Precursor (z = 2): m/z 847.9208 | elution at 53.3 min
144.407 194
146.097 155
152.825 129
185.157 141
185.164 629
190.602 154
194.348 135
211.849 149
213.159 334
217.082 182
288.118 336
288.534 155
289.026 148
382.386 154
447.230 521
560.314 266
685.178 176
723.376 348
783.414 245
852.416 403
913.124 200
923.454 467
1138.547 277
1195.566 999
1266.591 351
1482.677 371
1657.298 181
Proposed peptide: LVSEAGSQAEYLGTNR
Confidence in the match: confident
Other candidates: none close
Mods: none
Intensity explained: 66%
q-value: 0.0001
Peak labels: 1195.566: y11; 185.164: a2; 447.230: y4; 923.454: y8; 852.416: y7; 1482.677: y14; 723.376: y6; 288.118: internal SEA; 213.159: b2; 1138.547: y10; 560.314: y5; 217.082: internal SE

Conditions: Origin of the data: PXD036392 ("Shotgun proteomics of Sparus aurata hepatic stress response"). Organism(s): Sparus aurata. Conditions of this sample: material: liver; trial: overcrowding; time: 54 days. Protein digestion was performed with trypsin. The mass spectrometer was Q Exactive.